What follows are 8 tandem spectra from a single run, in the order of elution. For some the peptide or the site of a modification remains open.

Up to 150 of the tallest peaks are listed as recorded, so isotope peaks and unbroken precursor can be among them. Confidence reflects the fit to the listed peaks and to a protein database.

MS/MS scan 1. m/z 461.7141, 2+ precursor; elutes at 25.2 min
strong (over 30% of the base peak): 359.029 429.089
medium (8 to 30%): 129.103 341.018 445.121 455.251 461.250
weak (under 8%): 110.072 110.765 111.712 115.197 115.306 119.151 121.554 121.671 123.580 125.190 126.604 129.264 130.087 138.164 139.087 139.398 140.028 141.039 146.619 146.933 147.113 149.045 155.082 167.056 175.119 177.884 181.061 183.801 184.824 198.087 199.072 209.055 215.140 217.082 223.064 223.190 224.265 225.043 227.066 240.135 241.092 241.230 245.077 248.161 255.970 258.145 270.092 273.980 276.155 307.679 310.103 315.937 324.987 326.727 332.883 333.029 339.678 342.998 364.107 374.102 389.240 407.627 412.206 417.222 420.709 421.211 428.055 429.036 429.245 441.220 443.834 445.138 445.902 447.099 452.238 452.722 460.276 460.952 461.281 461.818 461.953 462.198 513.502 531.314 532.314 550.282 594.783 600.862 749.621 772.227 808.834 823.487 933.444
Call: EDM(ox)AALEK (prob. 90%)
Formula: C37H63N9O16S
Matched intensity: 14%
Precursor neutral mass: 921.414 Da
Assigned peaks:
129.10 y1-H2O
130.09 y1-NH3
147.11 y1
217.08 a2
227.07 b2-H2O
245.08 b2
258.15 y2-H2O
276.16 y2
307.68 y6-CH4SO++
339.68 y6++
374.10 b3-H2O
389.24 y3
445.14 b4-H2O
531.31 y5
532.31 y5 13C

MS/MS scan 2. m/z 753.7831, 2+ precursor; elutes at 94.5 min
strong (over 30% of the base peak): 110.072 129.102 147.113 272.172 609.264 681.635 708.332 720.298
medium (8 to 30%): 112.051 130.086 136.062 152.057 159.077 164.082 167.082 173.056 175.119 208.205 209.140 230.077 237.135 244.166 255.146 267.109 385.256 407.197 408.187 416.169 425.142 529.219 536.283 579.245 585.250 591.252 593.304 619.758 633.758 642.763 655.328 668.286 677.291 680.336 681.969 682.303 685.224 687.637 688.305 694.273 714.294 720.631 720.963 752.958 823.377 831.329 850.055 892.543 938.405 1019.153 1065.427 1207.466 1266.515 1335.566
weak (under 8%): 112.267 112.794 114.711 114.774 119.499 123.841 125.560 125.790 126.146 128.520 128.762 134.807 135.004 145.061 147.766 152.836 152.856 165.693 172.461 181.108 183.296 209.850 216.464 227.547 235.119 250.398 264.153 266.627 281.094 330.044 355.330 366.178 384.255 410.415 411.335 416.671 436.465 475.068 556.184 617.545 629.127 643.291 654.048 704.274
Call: DASS(ph)QDC(cam)YDIPR (prob. 55%) or DAS(ph)SQDC(cam)YDIPR (prob. 20%)
Localization is not certain.
Precursor neutral mass: 1505.552 Da
Assigned peaks (top candidate):
159.08 a2
175.12 y1
255.15 y2-NH3
272.17 y2
385.26 y3
823.38 y6
938.41 y7

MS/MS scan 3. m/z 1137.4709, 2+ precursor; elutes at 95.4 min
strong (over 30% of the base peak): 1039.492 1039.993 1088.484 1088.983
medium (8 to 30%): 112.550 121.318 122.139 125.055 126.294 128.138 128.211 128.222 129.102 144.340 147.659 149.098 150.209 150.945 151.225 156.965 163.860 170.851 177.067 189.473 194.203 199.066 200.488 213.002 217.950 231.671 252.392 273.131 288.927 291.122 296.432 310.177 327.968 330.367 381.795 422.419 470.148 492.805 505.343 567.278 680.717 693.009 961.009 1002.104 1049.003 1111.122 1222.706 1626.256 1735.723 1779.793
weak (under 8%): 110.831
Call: no reliable match
Precursor neutral mass: 2272.927 Da

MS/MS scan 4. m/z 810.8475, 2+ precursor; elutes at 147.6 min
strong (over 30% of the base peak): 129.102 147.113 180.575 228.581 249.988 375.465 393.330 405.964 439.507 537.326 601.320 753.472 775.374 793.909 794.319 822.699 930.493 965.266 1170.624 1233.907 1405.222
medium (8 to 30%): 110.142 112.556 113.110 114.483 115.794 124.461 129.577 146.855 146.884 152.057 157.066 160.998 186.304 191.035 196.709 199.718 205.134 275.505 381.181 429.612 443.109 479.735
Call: no peptide assigned
Precursor neutral mass: 1619.680 Da

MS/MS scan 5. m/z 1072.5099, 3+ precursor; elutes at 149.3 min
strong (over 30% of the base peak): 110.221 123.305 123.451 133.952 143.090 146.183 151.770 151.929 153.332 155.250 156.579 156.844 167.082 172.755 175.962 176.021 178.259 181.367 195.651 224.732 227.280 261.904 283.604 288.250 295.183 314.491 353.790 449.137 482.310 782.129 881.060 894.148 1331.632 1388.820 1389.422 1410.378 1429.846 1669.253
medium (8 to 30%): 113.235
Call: unidentified
Precursor neutral mass: 3214.508 Da

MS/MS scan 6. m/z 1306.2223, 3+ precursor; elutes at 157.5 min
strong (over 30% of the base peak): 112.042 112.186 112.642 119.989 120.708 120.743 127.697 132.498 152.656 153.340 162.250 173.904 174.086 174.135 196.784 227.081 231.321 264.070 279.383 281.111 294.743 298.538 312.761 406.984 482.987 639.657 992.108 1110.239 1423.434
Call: no confident match
Precursor neutral mass: 3915.645 Da

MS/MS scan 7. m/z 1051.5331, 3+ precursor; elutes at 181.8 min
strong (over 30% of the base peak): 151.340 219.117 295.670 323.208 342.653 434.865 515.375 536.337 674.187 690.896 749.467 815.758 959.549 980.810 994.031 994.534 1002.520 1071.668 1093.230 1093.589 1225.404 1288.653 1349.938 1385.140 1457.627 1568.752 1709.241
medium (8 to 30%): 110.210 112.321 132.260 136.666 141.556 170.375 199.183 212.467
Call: TTSVS(ph)PSAELLPDSTSEEVAPPKPPLPGIR (prob. 40%) or TTS(ph)VSPSAELLPDSTSEEVAPPKPPLPGIR (prob. 5%) or T(ph)TSVSPSAELLPDSTSEEVAPPKPPLPGIR (prob. 5%)
Localization is not certain.
Precursor neutral mass: 3151.577 Da
Assigned peaks (top candidate):
536.34 y10++
749.47 y7
994.03 y19++
994.53 y19++ 13C
1071.67 y10

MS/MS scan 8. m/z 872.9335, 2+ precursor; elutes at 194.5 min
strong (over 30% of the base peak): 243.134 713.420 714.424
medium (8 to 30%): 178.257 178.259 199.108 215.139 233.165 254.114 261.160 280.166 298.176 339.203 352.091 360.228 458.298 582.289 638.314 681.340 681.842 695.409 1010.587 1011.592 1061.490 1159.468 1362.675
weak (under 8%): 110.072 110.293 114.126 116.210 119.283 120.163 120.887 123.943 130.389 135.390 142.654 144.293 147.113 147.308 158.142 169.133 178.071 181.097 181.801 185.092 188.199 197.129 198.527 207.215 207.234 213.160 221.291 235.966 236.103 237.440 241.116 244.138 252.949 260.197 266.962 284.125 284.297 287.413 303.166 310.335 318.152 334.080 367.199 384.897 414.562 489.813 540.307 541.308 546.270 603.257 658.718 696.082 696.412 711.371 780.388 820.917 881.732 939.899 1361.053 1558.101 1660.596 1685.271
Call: LFVLLPEQS(ph)PGSYSK (prob. 50%)
Precursor neutral mass: 1743.852 Da
Assigned peaks:
147.11 y1
233.17 a2
261.16 b2
360.23 b3
638.31 y6
1061.49 y10-H3PO4
1159.47 y10

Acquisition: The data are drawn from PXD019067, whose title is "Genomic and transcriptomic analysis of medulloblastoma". Organism of origin: Mus musculus. Sample details: material: cerebellar neural progenitor cells (primary culture); extract: phosphopeptides. Digestion of the proteins employed trypsin. Data acquired on LTQ Orbitrap Elite.